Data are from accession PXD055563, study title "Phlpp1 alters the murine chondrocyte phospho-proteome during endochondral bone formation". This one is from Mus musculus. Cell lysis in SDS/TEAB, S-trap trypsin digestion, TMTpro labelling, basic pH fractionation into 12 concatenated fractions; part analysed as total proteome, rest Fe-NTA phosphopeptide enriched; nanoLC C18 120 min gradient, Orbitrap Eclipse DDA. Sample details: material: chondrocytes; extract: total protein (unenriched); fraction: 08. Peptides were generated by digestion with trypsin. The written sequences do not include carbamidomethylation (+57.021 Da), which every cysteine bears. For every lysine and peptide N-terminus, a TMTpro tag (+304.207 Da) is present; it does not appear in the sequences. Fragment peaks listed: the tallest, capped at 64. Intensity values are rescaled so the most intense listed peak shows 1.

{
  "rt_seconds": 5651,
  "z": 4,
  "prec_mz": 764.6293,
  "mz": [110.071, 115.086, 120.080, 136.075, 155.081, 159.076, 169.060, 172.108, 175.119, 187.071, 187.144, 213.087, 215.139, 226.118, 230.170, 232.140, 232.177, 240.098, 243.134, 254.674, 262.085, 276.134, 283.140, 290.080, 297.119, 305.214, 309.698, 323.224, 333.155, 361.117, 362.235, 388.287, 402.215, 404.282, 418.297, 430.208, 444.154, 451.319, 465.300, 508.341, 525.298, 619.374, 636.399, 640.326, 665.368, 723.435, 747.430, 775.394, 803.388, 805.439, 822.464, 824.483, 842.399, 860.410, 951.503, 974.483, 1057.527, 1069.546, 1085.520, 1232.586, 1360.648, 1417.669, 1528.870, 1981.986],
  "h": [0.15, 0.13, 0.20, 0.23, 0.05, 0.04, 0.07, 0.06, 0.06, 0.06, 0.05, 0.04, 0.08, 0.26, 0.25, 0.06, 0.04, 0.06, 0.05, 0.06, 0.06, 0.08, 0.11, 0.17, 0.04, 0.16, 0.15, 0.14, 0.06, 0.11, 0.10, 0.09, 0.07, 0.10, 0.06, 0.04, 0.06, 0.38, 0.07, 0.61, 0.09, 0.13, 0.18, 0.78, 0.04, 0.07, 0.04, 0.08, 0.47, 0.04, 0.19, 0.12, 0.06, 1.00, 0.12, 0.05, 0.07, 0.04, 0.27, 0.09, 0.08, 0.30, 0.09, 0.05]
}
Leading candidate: GYDYGPQFQGICEATLEGEQGK
Conf.: confident, 99%
Modifications: only the fixed ones
Monoisotopic mass: 3054.4890 Da
Precursor error: -0.3 ppm
Backbone bonds with an ion: 14 of 21
Organism: Mus musculus
Precursor neutral mass: 3054.488 Da
Residues whose order the peaks leave open: P6-Q7, I11-L16, G18-E19
Marked peaks:
451.32: y1
508.34: y2
254.67: y2++
636.40: y3
822.46: y5
951.50: y6
362.24: b1
525.30: b2
640.33: b3
803.39: b4
860.41: b5
1085.52: b7
1232.59: b8
1360.65: b9
1417.67: b10
619.37: y3-NH3
747.43: y4-H2O
805.44: y5-NH3
842.40: b5-H2O
775.39: a4
1057.53: a7
155.08: int. GP
159.08: int. EG-CO
169.06: int. EG-H2O
187.07: int. EG
187.14: int. TL-CO
215.14: int. TL
226.12: int. PQ
243.13: int. LE
262.09: int. CE-CO
276.13: int. QF
283.14: int. GPQ
290.08: int. CE
333.16: int. FQG
361.12: int. CEA
430.21: int. GPQF
120.08: Imm-F
136.08: Imm-Y
305.21: whole tag